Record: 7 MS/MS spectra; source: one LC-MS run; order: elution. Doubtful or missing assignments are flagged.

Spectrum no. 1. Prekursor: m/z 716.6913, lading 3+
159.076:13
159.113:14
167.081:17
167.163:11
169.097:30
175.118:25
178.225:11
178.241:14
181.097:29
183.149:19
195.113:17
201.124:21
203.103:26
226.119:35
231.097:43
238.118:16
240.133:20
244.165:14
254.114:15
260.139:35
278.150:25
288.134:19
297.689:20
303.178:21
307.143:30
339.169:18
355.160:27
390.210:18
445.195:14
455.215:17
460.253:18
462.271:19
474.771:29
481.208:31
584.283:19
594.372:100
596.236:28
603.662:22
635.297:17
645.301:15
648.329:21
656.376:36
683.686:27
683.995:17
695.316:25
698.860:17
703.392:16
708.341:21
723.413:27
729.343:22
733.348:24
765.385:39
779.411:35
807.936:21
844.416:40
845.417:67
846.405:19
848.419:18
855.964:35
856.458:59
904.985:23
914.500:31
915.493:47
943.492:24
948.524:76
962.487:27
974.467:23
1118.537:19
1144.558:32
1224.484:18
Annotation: 159.076 = b2, 175.118 = y1, 297.689 = y5++, 339.169 = b4-H3PO4, 355.160 = internal PQE, 474.771 = y8++, 594.372 = y5, 723.413 = y6, 733.348 = b8-H3PO4, 855.964 = y16++, 948.524 = y8
Leading candidate: SAT[+79.9663]PPPAEPASLPQEPPKPR via the M+1 peak (prob. 0.65) or SATPPPAEPAS[+79.9663]LPQEPPKPR via the M+1 peak (prob. 0.10)

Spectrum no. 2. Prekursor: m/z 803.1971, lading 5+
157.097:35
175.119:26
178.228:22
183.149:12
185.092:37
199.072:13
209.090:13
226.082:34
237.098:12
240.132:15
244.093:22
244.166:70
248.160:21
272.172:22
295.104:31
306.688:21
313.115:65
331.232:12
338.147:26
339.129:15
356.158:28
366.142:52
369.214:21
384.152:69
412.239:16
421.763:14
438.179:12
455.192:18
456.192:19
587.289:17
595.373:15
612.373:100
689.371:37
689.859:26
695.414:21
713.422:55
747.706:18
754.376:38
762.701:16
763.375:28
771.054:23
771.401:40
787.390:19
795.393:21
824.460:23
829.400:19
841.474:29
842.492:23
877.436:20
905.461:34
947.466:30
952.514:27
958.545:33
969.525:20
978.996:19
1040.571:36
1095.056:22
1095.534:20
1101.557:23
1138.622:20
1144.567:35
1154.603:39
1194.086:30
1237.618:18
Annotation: 226.082 = b2-H2O, 240.132 = internal AAP, 244.093 = b2, 244.166 = y2, 306.688 = y6++, 313.115 = b3-H2O, 369.214 = internal TPLG, 384.152 = b4-H2O, 412.239 = y8-H2O++, 455.192 = b5-H2O, 612.373 = y6, 695.414 = y7-H2O, 713.422 = y7, 754.376 = y36^5, 824.460 = y8-NH3, 841.474 = y8, 952.514 = y9-NH3, 969.525 = y9, 1040.571 = y10, 1154.603 = y11
Leading candidate: ENSAAPS[+79.9663]PGRPQSASPAKEEQKSETLVNAQQTPLGTPK via the M+1 peak (prob. 0.25) or ENSAAPSPGRPQSAS[+79.9663]PAKEEQKSETLVNAQQTPLGTPK via the M+1 peak (prob. 0.10) or ENS[+79.9663]AAPSPGRPQSASPAKEEQKSETLVNAQQTPLGTPK via the M+1 peak (prob. 0.10) or ENSAAPSPGRPQS[+79.9663]ASPAKEEQKSETLVNAQQTPLGTPK via the M+1 peak (prob. 0.05)

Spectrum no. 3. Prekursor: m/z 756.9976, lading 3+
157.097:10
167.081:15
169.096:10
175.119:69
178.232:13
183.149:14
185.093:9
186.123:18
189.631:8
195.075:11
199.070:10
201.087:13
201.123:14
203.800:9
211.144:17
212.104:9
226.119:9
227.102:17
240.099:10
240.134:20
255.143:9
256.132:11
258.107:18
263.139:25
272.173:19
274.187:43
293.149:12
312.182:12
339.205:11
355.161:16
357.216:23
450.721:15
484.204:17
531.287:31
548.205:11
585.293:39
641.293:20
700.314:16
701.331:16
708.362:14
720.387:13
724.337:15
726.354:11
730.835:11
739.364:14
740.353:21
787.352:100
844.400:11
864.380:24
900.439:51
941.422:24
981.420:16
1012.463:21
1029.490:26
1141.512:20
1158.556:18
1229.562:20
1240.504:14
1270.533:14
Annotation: 175.119 = y1, 201.087 = internal EA, 201.123 = internal LS, 240.134 = b2-H2O, 293.149 = y4++, 312.182 = y2, 339.205 = b3-H2O, 357.216 = b3, 450.721 = y7++, 585.293 = y4, 700.314 = y5, 787.352 = y6, 900.439 = y7, 941.422 = b9-H3PO4, 1012.463 = b10-H3PO4, 1029.490 = y8, 1141.512 = b11-H3PO4, 1229.562 = y10, 1270.533 = b12-H3PO4
Leading candidate: KEVS[+79.9663]PDSSEAEELSDC[+57.0215]LHR via the M+1 peak (prob. 0.65) or KEVSPDS[+79.9663]SEAEELSDC[+57.0215]LHR via the M+1 peak (prob. 0.10) or KEVSPDSS[+79.9663]EAEELSDC[+57.0215]LHR via the M+1 peak (prob. 0.10)
Protein's organism: Mus musculus

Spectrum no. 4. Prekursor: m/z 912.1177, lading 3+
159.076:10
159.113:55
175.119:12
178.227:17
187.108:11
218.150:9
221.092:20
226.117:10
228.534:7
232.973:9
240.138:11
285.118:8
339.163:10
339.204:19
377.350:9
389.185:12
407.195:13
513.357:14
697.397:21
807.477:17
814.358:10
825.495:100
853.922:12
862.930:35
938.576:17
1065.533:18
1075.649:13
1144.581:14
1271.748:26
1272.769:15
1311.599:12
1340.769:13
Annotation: 159.113 = a2, 187.108 = b2, 221.092 = internal YG, 339.204 = internal QPI, 389.185 = b4-H2O, 407.195 = b4, 513.357 = y4, 807.477 = y7-H2O, 825.495 = y7, 938.576 = y8, 1065.533 = y19-H3PO4++, 1075.649 = y9, 1271.748 = y11, 1340.769 = y12-H3PO4
Leading candidate: SVYGVTDETQSQS[+79.9663]PVHIPSQPIRK via the M+1 peak (prob. 0.70) or SVYGVTDETQS[+79.9663]QSPVHIPSQPIRK via the M+1 peak (prob. 0.10) or SVYGVTDET[+79.9663]QSQSPVHIPSQPIRK via the M+1 peak (prob. 0.05)
Protein's organism: Mus musculus

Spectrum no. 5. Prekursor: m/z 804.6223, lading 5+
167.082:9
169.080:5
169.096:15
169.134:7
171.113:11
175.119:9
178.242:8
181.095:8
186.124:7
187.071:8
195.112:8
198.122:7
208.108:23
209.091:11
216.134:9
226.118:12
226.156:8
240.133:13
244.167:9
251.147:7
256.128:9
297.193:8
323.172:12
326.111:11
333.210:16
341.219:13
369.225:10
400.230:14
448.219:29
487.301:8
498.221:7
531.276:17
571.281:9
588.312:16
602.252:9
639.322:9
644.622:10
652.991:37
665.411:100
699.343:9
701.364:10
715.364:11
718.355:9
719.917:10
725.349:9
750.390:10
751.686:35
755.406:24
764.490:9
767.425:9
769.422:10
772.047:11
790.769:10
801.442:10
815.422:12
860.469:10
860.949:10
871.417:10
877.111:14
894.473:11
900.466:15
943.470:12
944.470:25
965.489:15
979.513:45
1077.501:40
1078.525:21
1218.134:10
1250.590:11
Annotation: 175.119 = y1, 198.122 = a2, 208.108 = b2-H2O, 209.091 = b2-NH3, 226.118 = b2, 240.133 = internal PAA, 256.128 = internal PAS, 297.193 = internal KPA, 323.172 = b3, 333.210 = y6++, 369.225 = y3, 448.219 = b5-NH3, 665.411 = y6, 764.490 = y7, 1077.501 = b21-H2O++
Leading candidate: QPPAALIKPASS[+79.9663]PPSQSAS[+79.9663]PVKPPSPGTPALHVPAKPPR via the M+1 peak (prob. 0.15) or QPPAALIKPASS[+79.9663]PPSQSASPVKPPSPGT[+79.9663]PALHVPAKPPR via the M+1 peak (prob. 0.05) or QPPAALIKPASS[+79.9663]PPSQSASPVKPPS[+79.9663]PGTPALHVPAKPPR via the M+1 peak (prob. 0.05)

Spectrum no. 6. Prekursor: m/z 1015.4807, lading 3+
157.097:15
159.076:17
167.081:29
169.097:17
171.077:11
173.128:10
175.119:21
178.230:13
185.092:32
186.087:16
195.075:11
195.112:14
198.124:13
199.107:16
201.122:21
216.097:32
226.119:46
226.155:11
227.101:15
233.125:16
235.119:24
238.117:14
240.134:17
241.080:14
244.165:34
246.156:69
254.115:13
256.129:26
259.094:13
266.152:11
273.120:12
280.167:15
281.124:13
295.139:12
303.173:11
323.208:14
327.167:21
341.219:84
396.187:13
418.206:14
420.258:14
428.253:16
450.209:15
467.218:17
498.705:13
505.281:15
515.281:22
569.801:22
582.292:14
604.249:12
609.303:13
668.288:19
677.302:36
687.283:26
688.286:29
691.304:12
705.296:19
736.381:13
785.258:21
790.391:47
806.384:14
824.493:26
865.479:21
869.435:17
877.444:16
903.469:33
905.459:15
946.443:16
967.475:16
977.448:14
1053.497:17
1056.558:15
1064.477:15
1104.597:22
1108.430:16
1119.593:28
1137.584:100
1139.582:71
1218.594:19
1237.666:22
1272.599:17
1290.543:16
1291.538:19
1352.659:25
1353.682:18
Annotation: 159.076 = b2, 216.097 = b3, 226.155 = y2-H2O, 244.165 = y2, 323.208 = y3-H2O, 341.219 = y3, 428.253 = y4, 515.281 = y5, 609.303 = y11++, 824.493 = y8, 1119.593 = y11-H3PO4
Leading candidate: ASGQSFEVILKSPSDLS[+79.9663]PES[+79.9663]PVLSSPPK via the M+1 peak (prob. 0.45) or ASGQSFEVILKS[+79.9663]PSDLSPES[+79.9663]PVLSSPPK via the M+1 peak (prob. 0.15) or ASGQS[+79.9663]FEVILKSPSDLSPES[+79.9663]PVLSSPPK via the M+1 peak (prob. 0.10)

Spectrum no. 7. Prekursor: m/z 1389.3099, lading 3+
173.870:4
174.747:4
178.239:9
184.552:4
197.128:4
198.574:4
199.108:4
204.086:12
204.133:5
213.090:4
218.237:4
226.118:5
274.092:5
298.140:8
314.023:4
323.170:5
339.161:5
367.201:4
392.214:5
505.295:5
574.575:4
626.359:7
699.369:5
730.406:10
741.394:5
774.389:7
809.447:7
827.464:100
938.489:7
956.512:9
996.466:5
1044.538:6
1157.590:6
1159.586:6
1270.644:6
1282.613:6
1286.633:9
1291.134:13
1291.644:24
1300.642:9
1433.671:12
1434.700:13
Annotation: 199.108 = internal PT, 204.133 = y2, 226.118 = internal PGA, 323.170 = internal PPGA, 392.214 = y4, 505.295 = y5, 730.406 = y8, 809.447 = y9-H2O, 827.464 = y9, 938.489 = y10-H2O, 956.512 = y10, 1157.590 = y12, 1282.613 = y25-H2O++, 1286.633 = y13, 1291.644 = y25++, 1433.671 = y14
Leading candidate: GSSDSLDSLS[+79.9663]PRTEAVS[+79.9663]PTVSQLSAVFENSEPPGALTSGK via the M+1 peak (prob. 0.10) or GSSDS[+79.9663]LDSLSPRTEAVS[+79.9663]PTVSQLSAVFENSEPPGALTSGK via the M+1 peak (prob. 0.05) or GSS[+79.9663]DSLDSLSPRTEAVS[+79.9663]PTVSQLSAVFENSEPPGALTSGK via the M+1 peak (prob. 0.05) or GSSDSLDSLSPRTEAVS[+79.9663]PTVSQLS[+79.9663]AVFENSEPPGALTSGK via the M+1 peak (prob. 0.05)

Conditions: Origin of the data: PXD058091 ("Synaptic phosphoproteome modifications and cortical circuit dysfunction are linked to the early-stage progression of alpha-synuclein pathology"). The sample was sourced from Mus musculus. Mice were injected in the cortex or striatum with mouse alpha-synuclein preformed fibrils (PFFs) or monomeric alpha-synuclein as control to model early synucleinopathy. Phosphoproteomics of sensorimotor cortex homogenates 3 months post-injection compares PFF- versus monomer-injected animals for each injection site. Conditions of this sample: strain: C57; material: sensorimotor cortex homogenate; treatment: monomeric alpha-synuclein (control); time: 3 months post-injection; extract: phosphopeptide enrichment (PolyMAC). Digest: trypsin. Fragmentation by HCD; spectra measured on Orbitrap Fusion Lumos.